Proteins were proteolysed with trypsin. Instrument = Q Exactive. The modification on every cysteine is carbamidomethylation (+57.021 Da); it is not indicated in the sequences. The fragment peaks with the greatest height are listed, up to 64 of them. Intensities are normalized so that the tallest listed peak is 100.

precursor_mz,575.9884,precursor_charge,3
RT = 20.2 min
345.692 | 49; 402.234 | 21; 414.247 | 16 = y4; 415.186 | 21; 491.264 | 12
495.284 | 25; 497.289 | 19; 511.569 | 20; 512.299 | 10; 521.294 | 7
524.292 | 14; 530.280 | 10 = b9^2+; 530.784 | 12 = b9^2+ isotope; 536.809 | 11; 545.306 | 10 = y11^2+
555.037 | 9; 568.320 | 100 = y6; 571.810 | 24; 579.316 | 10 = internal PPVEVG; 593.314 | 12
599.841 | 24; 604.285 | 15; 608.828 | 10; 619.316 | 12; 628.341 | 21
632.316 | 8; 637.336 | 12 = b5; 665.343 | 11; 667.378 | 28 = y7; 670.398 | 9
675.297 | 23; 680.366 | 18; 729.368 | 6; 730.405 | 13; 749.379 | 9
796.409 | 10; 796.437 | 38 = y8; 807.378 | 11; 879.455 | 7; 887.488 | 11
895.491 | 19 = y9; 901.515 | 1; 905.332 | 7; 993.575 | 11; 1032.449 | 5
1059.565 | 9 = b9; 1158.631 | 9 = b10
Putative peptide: LREHTPPVEVGPAAPR (prob. 90%)
Mods: none; Theoretical neutral mass: 1724.9322 Da; Backbone bonds with an ion: 6 of 15; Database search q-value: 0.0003; From protein: Calcineurin-like phosphoesterase domain-containing protein (CHLRE_17g718800v5, A0A2K3CQ45); Organism: Chlamydomonas reinhardtii; Measured neutral mass: 1724.943 Da; Order not fixed by the main ion series: L1-T5, G11-P12, A13-R16